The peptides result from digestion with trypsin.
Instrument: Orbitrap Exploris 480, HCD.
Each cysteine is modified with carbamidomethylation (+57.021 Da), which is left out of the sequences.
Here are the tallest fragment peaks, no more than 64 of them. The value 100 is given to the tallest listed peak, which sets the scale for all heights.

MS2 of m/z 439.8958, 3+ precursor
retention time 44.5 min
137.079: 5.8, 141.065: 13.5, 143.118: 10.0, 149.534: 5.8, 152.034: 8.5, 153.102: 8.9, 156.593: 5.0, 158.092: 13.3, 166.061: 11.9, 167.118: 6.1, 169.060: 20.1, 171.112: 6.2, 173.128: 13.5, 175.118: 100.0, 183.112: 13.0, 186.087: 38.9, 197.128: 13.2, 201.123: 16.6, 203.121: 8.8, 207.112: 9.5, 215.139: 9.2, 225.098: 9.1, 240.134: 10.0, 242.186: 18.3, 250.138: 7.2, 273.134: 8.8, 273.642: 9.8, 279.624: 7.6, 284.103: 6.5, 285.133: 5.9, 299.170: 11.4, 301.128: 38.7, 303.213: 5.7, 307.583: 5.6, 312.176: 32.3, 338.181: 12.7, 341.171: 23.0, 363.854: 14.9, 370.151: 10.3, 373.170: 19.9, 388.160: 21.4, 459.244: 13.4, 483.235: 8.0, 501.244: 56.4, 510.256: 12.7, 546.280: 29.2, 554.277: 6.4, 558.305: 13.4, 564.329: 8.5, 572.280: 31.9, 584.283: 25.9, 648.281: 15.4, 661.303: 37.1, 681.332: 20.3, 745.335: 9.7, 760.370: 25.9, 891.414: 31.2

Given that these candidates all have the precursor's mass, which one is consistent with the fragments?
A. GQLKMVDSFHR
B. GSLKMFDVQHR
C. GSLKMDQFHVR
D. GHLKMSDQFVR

A (GQLKMVDSFHR). b and y ions matched in the spectrum: 14 for A, 4 for B, 4 for C and 2 for D.

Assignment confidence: high, 99%
Ions assigned: 156.593 y2(2+), 158.092 a2, 169.060 b2-NH3, 175.118 y1, 186.087 b2, 242.186 internal LK, 273.642 y4(2+), 285.133 internal FH, 299.170 b3, 312.176 y2, 459.244 y3, 510.256 y8(2+), 546.280 y4, 558.305 b5, 572.280 b10(2+), 661.303 y5, 760.370 y6, 891.414 y7